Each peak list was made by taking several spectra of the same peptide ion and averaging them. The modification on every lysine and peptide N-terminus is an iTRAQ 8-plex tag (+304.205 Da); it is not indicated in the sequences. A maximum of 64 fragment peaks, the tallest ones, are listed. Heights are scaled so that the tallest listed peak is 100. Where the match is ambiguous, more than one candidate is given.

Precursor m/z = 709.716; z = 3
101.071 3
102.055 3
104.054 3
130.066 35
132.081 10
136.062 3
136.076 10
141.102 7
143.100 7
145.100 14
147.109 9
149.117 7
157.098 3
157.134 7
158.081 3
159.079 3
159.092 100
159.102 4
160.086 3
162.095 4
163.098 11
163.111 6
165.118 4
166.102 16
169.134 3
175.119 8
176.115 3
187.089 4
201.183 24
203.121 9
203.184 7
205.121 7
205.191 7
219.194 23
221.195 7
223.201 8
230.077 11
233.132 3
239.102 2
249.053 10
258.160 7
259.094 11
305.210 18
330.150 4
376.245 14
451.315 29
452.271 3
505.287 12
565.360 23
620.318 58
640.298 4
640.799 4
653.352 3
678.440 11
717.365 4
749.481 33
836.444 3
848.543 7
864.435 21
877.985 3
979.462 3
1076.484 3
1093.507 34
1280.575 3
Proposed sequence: AEDPFN[Deamidated]NWVALNK (leaning) / AEDPFNN[Deamidated]WVALNK (doubtful)
Protein match: Small ribosomal subunit protein bS1 (rpsA, P0AG67); Location: 437-449
Peak identities (top candidate):
- 159.09: imm(W)
- 620.32: b3
- 1093.51: b7
- 749.48: y4
- 451.32: y1
- 565.36: y2
- 864.44: b5
- 305.21: intact tag
- 376.25: b1
- 505.29: b2
- 678.44: y3
- 230.08: int(N[Deamidated]N)
- 848.54: y5
- 717.37: b4
- 836.44: a5
- 979.46: b6
- 102.06: imm(E)
- 1076.48: b7-NH3

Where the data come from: Sample source (organism): Escherichia coli. The fragmentation method was HCD.